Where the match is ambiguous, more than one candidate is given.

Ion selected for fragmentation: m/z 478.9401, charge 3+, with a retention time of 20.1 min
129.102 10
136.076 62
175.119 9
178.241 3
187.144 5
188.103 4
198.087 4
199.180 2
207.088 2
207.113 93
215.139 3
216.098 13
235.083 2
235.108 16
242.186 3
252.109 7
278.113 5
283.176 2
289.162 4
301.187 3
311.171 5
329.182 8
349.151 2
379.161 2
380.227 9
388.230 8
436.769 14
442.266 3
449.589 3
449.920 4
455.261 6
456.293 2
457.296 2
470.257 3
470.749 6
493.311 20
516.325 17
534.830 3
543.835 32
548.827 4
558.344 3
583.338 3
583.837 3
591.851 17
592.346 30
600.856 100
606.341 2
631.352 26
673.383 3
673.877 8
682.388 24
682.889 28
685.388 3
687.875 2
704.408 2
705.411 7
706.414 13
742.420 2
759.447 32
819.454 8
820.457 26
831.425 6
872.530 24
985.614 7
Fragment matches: 175.12 is y1 +R | 289.16 is y2 +N | 388.23 is y3 +V | 516.33 is y4 +K | 631.35 is y5 +D | 759.45 is y6 +K | 380.23 is y6^2 | 872.53 is y7 +I | 436.77 is y7^2 | 985.61 is y8 +L | 493.31 is y8^2 | 543.84 is y9^2 +T | 600.86 is y10^2 +N | 682.39 is y11^2 +Y | 455.26 is y11^3 | 235.11 is b2 +AY | 349.15 is b3 +N | 742.42 is y6-NH3 | 534.83 is y9-H2O^2 | 591.85 is y10-H2O^2 | 592.35 is y10-NH3^2 | 673.38 is y11-H2O^2 | 673.88 is y11-NH3^2 | 207.11 is a2 | 187.14 is int. TL-CO | 188.10 is int. NT-CO | 198.09 is int. NT-H2O | 215.14 is int. TL | 216.10 is int. NT | 242.19 is int. IK | 278.11 is int. YN | 311.17 is int. NTL-H2O | 329.18 is int. NTL | 379.16 is int. YNT | 442.27 is int. NTLI | 136.08 is Y immonium | 682.89 is y11^2 isotope
Rank 1: AYNTLIKDKVNR (confidence 99%)
Theoretical neutral mass: 1433.7991 Da | Explained intensity: 83% | Cleavages seen: 11 of 11 | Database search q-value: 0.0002 | Protein match: Carnitine O-acetyltransferase (CRAT, P43155) | Residues: 262-273 | Measured neutral mass: 1433.798 Da

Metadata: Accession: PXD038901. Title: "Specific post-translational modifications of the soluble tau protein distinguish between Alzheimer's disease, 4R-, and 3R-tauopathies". Sampled organism(s): Homo sapiens. Sample conditions: material: post mortem brain cortex. The protein sample was treated with trypsin for digestion. Note that the data were acquired on Orbitrap Fusion Lumos with HCD fragmentation.